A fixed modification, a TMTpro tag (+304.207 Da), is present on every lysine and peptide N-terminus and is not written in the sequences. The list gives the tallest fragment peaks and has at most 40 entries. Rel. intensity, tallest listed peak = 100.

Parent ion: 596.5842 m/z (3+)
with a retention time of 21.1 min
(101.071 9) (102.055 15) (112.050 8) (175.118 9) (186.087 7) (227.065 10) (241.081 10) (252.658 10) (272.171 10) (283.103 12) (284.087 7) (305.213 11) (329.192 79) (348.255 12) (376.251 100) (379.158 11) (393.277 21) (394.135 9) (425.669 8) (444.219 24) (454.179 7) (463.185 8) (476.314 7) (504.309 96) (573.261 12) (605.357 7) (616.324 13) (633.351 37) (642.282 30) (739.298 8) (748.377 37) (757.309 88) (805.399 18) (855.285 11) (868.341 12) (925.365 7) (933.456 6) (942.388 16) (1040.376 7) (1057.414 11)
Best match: AQEDGQDS[Phospho]EDGPR
Probability: 0.99
Other possibilities: none close
Mods: phosphorylation on S8
Formula: C61[13C]7H108N19[15N]2O33P
Theoretical neutral mass: 1786.7332 Da
Explained intensity: 82%
Bonds covered: 11 of 12
Measured neutral mass: 1786.731 Da
Order not shown by the fragments: D7-S8
Peak identities:
(101.071 9) [Imm-Q] (102.055 15) [Imm-E] (112.050 8) [?] (175.118 9) [y1] (186.087 7) [internal GQ] (227.065 10) [?] (241.081 10) [?] (252.658 10) [?] (272.171 10) [y2] (283.103 12) [?] (284.087 7) [?] (305.213 11) [cleaved tag] (329.192 79) [y3] (348.255 12) [a1] (376.251 100) [b1] (379.158 11) [y7-H3PO4++] (393.277 21) [?] (394.135 9) [?] (425.669 8) [?] (444.219 24) [y4] (454.179 7) [?] (463.185 8) [?] (476.314 7) [a2] (504.309 96) [b2] (573.261 12) [y5] (605.357 7) [a3] (616.324 13) [b3-NH3] (633.351 37) [b3] (642.282 30) [y6-H3PO4] (739.298 8) [?] (748.377 37) [b4] (757.309 88) [y7-H3PO4] (805.399 18) [b5] (855.285 11) [y7] (868.341 12) [?] (925.365 7) [?] (933.456 6) [b6] (942.388 16) [y9-H3PO4] (1040.376 7) [?] (1057.414 11) [y10-H3PO4]

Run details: Sample details: fraction: 1. The digest was prepared with trypsin. The peptide ions were fragmented by HCD.